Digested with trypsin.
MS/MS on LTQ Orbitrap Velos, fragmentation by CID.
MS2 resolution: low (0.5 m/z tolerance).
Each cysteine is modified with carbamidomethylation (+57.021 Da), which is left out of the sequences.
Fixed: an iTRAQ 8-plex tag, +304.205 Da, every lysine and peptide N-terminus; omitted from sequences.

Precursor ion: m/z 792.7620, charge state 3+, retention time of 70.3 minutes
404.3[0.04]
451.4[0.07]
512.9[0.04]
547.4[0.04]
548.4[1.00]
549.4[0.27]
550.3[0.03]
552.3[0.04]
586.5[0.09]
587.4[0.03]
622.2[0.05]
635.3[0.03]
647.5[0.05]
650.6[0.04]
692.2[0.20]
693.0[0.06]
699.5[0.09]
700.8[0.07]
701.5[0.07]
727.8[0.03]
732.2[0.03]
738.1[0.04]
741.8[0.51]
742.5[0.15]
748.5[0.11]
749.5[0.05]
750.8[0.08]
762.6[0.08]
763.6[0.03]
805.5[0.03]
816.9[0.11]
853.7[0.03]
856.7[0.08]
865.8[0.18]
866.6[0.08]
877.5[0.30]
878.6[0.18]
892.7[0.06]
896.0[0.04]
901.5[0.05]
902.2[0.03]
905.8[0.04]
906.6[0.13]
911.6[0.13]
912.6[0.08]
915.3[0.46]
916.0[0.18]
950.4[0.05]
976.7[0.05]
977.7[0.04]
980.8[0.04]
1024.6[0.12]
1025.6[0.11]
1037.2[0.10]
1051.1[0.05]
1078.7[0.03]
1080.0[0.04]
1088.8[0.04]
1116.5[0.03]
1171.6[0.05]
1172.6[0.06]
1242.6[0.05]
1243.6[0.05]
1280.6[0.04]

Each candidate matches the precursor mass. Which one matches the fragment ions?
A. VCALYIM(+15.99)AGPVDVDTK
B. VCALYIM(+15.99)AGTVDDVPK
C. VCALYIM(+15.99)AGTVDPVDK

The answer is VCALYIM(+15.99)AGTVDDVPK, option B. Ion types: b and y; matched: 11 for A, 14 for B and 12 for C.

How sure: 0.99
Ions assigned:
mz,ion
404.3,b1+
451.4,y1+
548.4,y2+
549.4,y2+ 13C
586.5,b7++
647.5,y3+
692.2,b10-H2O++
741.8,b11-H2O++
748.5,b4+
749.5,b4+ 13C
762.6,y4+
763.6,y4+ 13C
856.7,b13-H2O++
865.8,b13++
877.5,y5+
878.6,y5+ 13C
911.6,b5+
912.6,b5+ 13C
915.3,b14++
976.7,y6+
977.7,y6+ 13C
1024.6,b6+
1171.6,b7+
1242.6,b8+
1243.6,b8+ 13C